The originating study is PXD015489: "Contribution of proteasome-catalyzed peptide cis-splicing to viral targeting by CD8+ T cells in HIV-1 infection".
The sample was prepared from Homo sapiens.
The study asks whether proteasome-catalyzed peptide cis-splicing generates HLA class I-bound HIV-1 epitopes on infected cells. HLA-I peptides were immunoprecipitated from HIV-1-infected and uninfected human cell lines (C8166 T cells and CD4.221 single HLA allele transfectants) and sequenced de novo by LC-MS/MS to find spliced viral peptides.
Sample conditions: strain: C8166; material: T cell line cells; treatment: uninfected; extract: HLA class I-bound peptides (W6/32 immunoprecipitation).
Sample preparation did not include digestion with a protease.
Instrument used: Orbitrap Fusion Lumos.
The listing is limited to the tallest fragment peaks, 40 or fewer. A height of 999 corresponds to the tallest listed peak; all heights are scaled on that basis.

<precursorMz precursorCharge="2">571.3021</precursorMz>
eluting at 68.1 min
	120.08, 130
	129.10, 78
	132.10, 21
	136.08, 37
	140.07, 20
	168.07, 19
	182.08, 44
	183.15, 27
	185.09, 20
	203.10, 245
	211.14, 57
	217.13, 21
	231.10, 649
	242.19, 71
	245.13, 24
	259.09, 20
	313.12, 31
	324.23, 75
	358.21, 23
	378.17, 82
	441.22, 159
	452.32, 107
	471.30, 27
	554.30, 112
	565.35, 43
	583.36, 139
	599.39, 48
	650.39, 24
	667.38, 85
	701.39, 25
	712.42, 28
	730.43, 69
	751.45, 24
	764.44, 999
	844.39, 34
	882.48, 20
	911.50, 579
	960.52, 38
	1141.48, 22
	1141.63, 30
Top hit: TEFPIIKMY
ID confidence: firm
Modified residues: none; Mass error: +0.6 ppm; Protein's organism: Homo sapiens
Peak assignments: 120.08 immonium F, 136.08 immonium Y, 182.08 y1, 183.15 int. PI-CO, 203.10 a2, 211.14 int. PI, 217.13 int. FP-CO, 231.10 b2, 242.19 int. IK, 245.13 int. FP, 313.12 y2, 324.23 int. PII, 358.21 int. FPI, 378.17 b3, 441.22 y3, 452.32 int. PIIK, 471.30 int. FPII, 554.30 y4, 583.36 int. PIIKM, 667.38 y5, 701.39 b6, 764.44 y6, 911.50 y7, 960.52 b8